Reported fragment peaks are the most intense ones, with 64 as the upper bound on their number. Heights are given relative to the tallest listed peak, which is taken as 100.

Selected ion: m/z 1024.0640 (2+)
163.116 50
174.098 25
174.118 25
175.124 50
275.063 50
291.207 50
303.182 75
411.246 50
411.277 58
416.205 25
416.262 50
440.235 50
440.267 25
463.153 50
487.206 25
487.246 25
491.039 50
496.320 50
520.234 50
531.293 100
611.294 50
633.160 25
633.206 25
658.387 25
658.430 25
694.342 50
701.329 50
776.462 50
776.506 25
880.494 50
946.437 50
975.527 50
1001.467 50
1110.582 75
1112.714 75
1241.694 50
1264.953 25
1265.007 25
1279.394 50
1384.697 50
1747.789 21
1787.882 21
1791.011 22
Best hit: [+144.1021]-SALDYLELQPDLSALVR, probability 90%
Mods: an iTRAQ 4-plex tag on the N-terminus | Chemical formula: C89[13C]3H151N22[15N]O29 | Share of listed intensity explained: 16% | Cleavages seen: 5 of 16 | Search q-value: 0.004 | From protein: Transferase (COLO4_26752, A0A1R3HUQ8) | Precursor neutral mass: 2046.113 Da | Order not fixed by the main ion series: S1-A2, L6-D11, L12-R17
Peak labels: 303.182 = b2, 416.262 = b3, 531.293 = b4, 658.430 = y6, 694.342 = b5

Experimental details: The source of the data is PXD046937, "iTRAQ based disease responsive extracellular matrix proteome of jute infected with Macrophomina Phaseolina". Sample species: Corchorus olitorius. Recorded for this sample: run type: fraction series; material: seedling extracellular matrix; extract: CaCl2-extracted cell wall proteins; itraq mix: uninfected control (114), Macrophomina phaseolina infected 24 h (115), 48 h (116), 96 h (117); fraction: SCX fraction 4. Protein cleavage by trypsin. Acquisition instrument: TripleTOF 6600.